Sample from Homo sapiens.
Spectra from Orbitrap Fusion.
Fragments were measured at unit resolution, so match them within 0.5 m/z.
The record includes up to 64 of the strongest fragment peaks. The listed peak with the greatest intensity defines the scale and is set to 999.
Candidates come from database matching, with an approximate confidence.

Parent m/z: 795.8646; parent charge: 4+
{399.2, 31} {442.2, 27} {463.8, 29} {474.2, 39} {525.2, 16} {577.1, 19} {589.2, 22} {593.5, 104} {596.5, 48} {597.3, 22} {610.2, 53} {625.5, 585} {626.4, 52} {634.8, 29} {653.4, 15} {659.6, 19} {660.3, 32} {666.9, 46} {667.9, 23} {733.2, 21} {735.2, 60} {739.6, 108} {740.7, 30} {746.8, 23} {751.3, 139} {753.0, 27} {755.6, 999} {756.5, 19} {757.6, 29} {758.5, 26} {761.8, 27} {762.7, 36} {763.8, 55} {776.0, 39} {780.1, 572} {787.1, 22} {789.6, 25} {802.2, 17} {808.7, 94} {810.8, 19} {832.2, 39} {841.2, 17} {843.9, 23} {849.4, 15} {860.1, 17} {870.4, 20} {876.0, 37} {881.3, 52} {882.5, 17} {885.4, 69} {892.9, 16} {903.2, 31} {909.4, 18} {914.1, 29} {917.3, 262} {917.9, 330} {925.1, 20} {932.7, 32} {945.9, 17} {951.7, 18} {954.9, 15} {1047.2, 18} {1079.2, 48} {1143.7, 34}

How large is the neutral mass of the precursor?
Using (m/z − 1.00728) × 4, the mass is 3179.429 Da.

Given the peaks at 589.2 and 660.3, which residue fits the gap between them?
Gap 71.1: alanine (A), residue mass 71.0.

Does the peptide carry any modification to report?
Yes, it has a TMT 6/10/11-plex tag on the N-terminus, oxidation on M6, oxidation on M10, phosphorylation on S14 and oxidation on M21.

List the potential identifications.
[TMT6plex]-EDLAYM[Oxidation]NHIM[Oxidation]VSVS[Phospho]PPEEHAM[Oxidation]PIGR - 0.95

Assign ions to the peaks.
- 625.5: y11^2
- 917.3: b14-H3PO4^2
- 808.7: b19-H3PO4^3
- 1079.2: b17-H3PO4^2
- 474.2: b2
- 876.0: y16-H3PO4^2
- 1143.7: b18-H3PO4^2
- 660.3: y6
- 753.0: y14-H3PO4^2
- 442.2: y4
- 589.2: y5
- 925.1: y16^2